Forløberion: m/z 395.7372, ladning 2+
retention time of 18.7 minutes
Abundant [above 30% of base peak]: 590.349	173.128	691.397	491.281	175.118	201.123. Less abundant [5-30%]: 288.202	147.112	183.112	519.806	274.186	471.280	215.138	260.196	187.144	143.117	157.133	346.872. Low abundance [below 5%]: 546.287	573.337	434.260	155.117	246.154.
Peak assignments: y1 +K (147.112); y2 +L (260.196); y4 +SS (434.260); y5 +G (491.281); y6 +V (590.349); y7 +T (691.397); b2 +VT (201.123); b2-H2O (183.112); a2 (173.128)
Proposed peptide: VTVGSSLK
Reliability: 99%
Modifications: none | Formula: C34H63N9O12 | Calculated monoisotopic mass: 789.4596 Da | Matched intensity: 69% | Residues whose order the peaks leave open: none

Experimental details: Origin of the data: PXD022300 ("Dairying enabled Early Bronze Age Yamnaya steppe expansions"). Conditions of this sample: organism: Homo sapiens; material: dental calculus (ancient). For digestion, trypsin was used. The data come from Q Exactive HF.